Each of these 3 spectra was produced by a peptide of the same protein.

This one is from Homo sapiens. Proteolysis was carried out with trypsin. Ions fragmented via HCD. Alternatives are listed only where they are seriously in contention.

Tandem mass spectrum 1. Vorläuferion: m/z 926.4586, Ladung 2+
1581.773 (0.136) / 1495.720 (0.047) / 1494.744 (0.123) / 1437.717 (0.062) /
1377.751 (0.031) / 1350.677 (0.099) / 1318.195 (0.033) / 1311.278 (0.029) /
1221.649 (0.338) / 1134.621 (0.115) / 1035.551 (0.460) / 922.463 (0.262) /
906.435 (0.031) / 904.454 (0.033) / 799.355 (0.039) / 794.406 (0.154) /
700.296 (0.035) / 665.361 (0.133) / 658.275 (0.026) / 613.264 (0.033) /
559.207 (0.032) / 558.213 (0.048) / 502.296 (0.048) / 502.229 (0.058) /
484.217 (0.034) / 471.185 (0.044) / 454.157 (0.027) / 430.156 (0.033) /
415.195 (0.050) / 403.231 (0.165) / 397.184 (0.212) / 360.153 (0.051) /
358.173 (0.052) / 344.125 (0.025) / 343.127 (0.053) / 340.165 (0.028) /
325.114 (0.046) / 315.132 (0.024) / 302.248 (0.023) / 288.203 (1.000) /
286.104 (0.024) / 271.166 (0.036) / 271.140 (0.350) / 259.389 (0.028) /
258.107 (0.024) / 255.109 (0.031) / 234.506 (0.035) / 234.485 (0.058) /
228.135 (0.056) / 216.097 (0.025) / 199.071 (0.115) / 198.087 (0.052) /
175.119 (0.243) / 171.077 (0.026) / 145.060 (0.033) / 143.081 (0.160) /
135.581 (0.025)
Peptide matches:
1. (carb)-VQSGSESVIQEYVDLR (very high)
Ions assigned: {"143.081": "b(1)", "145.060": "int(SG)", "175.119": "y(1)", "198.087": "int(QS-18)", "216.097": "int(QS)", "258.107": "int(QE)", "271.140": "b(2)", "288.203": "y(2)", "340.165": "b(3)-18", "358.173": "b(3)", "360.153": "int(QSGS)", "397.184": "b(4)-18", "403.231": "y(3)", "415.195": "b(4)", "484.217": "b(5)-18", "502.229": "b(5)", "502.296": "y(4)", "613.264": "b(6)-18", "665.361": "y(5)", "700.296": "b(7)-18", "794.406": "y(6)", "799.355": "b(8)-18", "904.454": "y(7)-18", "922.463": "y(7)", "1035.551": "y(8)", "1134.621": "y(9)", "1221.649": "y(10)", "1350.677": "y(11)", "1437.717": "y(12)", "1494.744": "y(13)", "1581.773": "y(14)"}

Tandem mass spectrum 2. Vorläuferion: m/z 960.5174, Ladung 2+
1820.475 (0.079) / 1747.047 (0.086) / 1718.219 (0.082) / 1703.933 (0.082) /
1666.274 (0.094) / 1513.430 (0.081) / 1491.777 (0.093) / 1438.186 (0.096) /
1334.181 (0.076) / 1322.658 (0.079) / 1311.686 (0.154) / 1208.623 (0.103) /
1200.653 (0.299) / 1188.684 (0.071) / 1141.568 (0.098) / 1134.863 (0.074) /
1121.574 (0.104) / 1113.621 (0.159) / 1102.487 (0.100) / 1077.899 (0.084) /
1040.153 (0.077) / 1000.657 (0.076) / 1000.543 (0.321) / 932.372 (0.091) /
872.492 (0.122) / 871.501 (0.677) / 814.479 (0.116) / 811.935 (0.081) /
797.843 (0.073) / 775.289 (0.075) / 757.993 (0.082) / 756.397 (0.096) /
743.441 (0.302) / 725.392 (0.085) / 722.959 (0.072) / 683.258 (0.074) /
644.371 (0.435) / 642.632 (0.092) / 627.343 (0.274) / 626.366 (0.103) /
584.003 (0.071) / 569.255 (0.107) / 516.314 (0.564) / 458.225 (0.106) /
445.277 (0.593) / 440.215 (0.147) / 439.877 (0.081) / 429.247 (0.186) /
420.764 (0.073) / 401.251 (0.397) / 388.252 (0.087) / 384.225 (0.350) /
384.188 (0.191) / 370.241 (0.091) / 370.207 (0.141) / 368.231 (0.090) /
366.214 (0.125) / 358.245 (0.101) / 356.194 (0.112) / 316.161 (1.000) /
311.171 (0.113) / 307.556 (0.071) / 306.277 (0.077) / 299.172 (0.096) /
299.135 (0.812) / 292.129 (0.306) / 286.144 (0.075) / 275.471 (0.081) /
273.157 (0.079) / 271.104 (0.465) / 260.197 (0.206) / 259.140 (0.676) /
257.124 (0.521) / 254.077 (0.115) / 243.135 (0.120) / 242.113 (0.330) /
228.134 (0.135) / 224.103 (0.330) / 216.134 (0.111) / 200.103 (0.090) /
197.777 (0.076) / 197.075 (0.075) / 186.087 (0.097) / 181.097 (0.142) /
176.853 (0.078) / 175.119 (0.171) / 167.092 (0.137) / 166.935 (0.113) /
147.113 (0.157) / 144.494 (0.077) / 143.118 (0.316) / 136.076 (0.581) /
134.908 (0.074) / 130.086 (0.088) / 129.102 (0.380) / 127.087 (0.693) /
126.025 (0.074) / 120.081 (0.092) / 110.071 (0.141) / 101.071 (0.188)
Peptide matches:
1. (carb)-SKGIYQSLEGAVQAGQLK (very high)
Ions assigned: {"101.071": "imm Q", "129.102": "y(1)-18", "130.086": "y(1)-17", "136.076": "imm Y", "147.113": "y(1)", "186.087": "int(GQ)", "200.103": "int(QA)", "228.134": "int(VQ)", "242.113": "b(2)-17", "243.135": "int(LE)", "257.124": "int(QAG)", "259.140": "b(2)", "260.197": "y(2)", "292.129": "int(YQ)", "299.135": "b(3)-17", "299.172": "int(AVQ)", "316.161": "b(3)", "356.194": "int(GAVQ)", "370.207": "int(AVQA)", "388.252": "y(3)", "401.251": "a(4)", "429.247": "b(4)", "445.277": "y(4)", "458.225": "int(QSLE)", "516.314": "y(5)", "627.343": "y(6)-17", "644.371": "y(6)", "743.441": "y(7)", "814.479": "y(8)", "871.501": "y(9)", "1000.543": "y(10)", "1113.621": "y(11)", "1200.653": "y(12)", "1311.686": "y(13)-17", "1491.777": "y(14)"}

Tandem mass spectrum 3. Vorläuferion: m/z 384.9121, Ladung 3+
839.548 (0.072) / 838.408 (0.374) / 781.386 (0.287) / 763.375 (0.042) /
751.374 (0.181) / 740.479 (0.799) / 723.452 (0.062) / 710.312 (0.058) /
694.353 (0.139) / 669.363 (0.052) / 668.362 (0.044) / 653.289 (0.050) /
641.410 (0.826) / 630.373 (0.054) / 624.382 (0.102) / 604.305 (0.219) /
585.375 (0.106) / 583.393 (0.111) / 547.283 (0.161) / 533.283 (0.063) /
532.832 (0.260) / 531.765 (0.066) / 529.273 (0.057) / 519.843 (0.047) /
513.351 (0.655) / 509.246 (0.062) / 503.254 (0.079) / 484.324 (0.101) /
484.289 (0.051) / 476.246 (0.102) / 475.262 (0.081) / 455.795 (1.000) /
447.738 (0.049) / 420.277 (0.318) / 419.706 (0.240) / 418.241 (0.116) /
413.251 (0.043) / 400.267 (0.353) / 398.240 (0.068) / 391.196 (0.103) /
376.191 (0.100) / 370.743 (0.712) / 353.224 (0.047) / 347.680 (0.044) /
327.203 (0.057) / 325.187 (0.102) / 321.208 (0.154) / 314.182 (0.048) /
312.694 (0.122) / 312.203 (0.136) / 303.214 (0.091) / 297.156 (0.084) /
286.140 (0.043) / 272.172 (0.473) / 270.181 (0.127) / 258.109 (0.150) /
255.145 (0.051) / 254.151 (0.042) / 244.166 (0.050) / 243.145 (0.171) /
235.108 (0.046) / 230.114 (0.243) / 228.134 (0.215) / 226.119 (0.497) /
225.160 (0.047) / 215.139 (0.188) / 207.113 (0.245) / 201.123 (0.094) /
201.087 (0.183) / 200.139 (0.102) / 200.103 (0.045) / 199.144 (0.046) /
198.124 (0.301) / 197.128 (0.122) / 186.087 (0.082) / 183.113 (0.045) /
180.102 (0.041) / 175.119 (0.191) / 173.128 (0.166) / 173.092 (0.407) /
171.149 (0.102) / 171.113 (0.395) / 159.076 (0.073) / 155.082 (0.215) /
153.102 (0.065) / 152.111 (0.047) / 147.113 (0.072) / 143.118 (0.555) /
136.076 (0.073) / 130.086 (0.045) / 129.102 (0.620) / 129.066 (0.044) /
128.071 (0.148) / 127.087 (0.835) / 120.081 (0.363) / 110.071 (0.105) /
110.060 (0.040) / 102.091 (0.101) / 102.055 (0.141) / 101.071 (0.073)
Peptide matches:
1. (carb)-AKAVVQLKPR (very high)
Ions assigned: {"101.071": "imm Q", "175.119": "y(1)", "198.124": "b(4)-18^2", "226.119": "b(2)-17", "243.145": "b(2)", "255.145": "y(2)-17", "270.181": "int(AVV)", "272.172": "y(2)", "297.156": "b(3)-17", "312.694": "y(5)-17^2", "314.182": "b(3)", "321.208": "y(5)^2", "327.203": "int(VVQ)", "370.743": "y(6)^2", "398.240": "int(AVVQ)", "400.267": "y(3)", "413.251": "b(4)", "420.277": "y(7)^2", "455.795": "y(8)^2", "513.351": "y(4)", "519.843": "y(9)^2", "624.382": "y(5)-17", "641.410": "y(5)", "723.452": "y(6)-17", "740.479": "y(6)", "839.548": "y(7)"}

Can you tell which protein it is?
Plectin (PLEC, Q15149).